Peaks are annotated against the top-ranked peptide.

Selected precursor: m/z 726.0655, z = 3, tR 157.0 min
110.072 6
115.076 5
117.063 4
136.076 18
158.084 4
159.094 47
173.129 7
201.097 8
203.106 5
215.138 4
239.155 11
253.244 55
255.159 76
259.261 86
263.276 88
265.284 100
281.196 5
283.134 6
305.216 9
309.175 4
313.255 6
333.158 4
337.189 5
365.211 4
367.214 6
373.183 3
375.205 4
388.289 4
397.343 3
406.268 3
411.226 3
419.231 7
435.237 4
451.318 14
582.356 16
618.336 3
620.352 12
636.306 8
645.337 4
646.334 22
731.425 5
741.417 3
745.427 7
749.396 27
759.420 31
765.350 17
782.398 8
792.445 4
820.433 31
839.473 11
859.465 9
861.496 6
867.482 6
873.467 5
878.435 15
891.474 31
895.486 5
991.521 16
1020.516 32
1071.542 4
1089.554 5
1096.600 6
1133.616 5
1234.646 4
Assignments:
451.32	y1 +K[+304.2071]
582.36	y2 +M
745.43	y3 +Y
859.47	y4 +N
406.27	b1 +[+304.2071]-T
620.35	b3 +VD
749.40	b4 +E
820.43	b5 +A
891.47	b6 +A
1020.52	b7 +E
1133.62	b8 +L
873.47	b6-H2O
792.45	a5
136.08	immonium Y
305.22	intact tag
Call: [+304.2071]-TVDEAAELALNYMK[+304.2071] (99%)
Mods: a TMTpro tag on the N-terminus and a TMTpro tag on K14; Molecular formula: C84[13C]14H160N18[15N]4O30S; Calculated mass: 2175.1743 Da; Precursor error: +0.2 ppm; Explained intensity: 23%; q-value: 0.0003; Observed mass: 2175.175 Da; Order not fixed by the main ion series: V2-D3, A9-L10

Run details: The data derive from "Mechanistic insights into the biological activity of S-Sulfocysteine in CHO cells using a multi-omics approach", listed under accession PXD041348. The sample is from Cricetulus griseus. Recorded for this sample: run type: fraction series; strain: CHO-K1 GS; material: cells; extract: tryptic peptides, high pH reversed-phase fraction; fraction: fraction 3. The proteins had been digested by trypsin. Instrument for these spectra: timsTOF Pro.